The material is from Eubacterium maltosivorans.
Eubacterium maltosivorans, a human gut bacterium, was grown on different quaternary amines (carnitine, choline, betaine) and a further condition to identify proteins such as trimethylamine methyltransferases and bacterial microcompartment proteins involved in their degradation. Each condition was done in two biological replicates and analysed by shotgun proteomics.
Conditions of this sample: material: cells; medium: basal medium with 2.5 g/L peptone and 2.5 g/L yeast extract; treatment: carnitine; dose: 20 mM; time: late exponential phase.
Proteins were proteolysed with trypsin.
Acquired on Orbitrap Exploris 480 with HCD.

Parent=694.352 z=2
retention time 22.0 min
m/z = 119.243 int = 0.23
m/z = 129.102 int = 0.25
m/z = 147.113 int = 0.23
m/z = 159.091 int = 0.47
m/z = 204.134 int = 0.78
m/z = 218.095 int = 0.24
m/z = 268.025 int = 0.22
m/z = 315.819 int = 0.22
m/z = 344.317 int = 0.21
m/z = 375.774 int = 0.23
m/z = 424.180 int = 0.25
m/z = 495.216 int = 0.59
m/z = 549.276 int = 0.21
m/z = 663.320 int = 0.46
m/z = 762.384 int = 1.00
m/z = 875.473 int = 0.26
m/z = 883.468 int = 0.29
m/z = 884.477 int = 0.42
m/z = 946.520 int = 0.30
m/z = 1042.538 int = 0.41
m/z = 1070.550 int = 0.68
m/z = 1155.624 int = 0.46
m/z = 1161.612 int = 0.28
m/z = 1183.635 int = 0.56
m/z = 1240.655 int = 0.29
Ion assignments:
| m/z | ion |
|---|---|
| 549.276 | y4 |
| 663.320 | y5 |
| 762.384 | y6 |
| 875.473 | y7 |
| 946.520 | y8 |
| 1161.612 | y10 |
| 1042.538 | y9-H2O |
| 1240.655 | y11-H2O |
| 424.180 | b4-H2O |
| 495.216 | b5-H2O |
Possible peptides:
1. EPTNAIVNSIC[Propionamide]R 70%
Neutral mass: 1386.689 Da